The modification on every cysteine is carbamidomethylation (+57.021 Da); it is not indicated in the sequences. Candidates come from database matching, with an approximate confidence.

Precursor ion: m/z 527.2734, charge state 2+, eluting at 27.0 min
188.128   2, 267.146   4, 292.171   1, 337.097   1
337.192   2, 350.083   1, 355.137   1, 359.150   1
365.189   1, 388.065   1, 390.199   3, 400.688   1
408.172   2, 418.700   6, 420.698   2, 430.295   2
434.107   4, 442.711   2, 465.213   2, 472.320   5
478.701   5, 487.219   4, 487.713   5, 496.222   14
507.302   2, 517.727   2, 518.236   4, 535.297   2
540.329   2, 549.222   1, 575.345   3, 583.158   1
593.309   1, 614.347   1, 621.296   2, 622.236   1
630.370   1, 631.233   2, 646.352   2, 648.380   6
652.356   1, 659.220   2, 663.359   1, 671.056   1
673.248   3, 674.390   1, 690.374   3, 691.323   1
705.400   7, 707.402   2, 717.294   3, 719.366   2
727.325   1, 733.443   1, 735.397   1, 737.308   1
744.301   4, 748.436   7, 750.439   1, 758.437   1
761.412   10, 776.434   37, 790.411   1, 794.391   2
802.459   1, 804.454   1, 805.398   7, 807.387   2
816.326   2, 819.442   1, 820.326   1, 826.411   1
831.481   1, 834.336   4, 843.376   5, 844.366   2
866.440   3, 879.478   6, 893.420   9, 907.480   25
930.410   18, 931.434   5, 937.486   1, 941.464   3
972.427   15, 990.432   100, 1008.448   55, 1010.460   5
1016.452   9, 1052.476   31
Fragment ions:
- 365.189: b4
- 507.302: a6
- 535.297: b6
- 630.370: b7-H2O
- 648.380: b7
- 705.400: b8
- 758.437: b9-H2O
- 776.434: b9
- 826.411: y9
- 879.478: a10
- 907.480: b10
Sequence: LGGHGILGAMAG
Confidence: 0.99
Modifications: none | Error: -10.9 ppm | Share of listed intensity explained: 17% | Backbone bonds with an ion: 7 of 11 | From protein: Glycine zipper 2TM domain-containing protein (PDIGIT_LOCUS2806, A0A9W4XFH0) | Residues: 181-192 | Neutral mass: 1052.532 Da | Peptide ends: one end was not made by the enzyme

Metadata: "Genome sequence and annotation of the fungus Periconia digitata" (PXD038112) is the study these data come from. Source organism: Periconia digitata. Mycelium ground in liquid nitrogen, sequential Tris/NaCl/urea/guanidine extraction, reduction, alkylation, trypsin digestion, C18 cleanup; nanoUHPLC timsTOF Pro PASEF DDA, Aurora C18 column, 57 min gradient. The sample: strain: Y3 (CNCM I-4278); material: mycelium. The protease used was trypsin. Recorded on timsTOF Pro.